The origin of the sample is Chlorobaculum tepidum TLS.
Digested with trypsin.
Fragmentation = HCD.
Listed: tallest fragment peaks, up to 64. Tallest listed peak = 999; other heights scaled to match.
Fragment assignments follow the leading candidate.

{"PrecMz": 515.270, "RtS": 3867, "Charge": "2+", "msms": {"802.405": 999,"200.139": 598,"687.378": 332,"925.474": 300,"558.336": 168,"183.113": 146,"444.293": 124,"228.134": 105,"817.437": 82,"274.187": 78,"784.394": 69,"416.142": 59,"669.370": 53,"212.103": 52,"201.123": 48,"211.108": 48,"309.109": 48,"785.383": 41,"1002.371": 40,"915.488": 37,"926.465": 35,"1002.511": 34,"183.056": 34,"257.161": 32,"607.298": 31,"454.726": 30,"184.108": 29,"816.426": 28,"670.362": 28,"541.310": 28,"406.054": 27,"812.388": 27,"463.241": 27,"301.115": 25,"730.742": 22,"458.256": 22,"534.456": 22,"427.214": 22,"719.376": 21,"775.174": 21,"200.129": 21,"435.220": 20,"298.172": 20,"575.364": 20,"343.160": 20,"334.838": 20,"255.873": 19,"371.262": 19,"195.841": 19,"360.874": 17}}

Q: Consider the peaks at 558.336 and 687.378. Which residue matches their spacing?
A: A difference of 129.042 is observed; it matches glutamate (E), residue mass 129.043.

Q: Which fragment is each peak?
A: 274.187 y2 +VR; 444.293 y4 +GI; 558.336 y5 +N; 687.378 y6 +E; 802.405 y7 +D; 915.488 y8 +L; 228.134 b2 +NL; 343.160 b3 +D; 257.161 y2-NH3; 541.310 y5-NH3; 669.370 y6-H2O; 784.394 y7-H2O; 785.383 y7-NH3; 211.108 b2-NH3; 200.139 a2; 301.115 ENG internal; 416.142 DENG internal

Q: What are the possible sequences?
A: NLDENGIVR (confident, 99%)

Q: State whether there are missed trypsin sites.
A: Missed cleavages: none.

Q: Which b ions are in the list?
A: b2 and b3.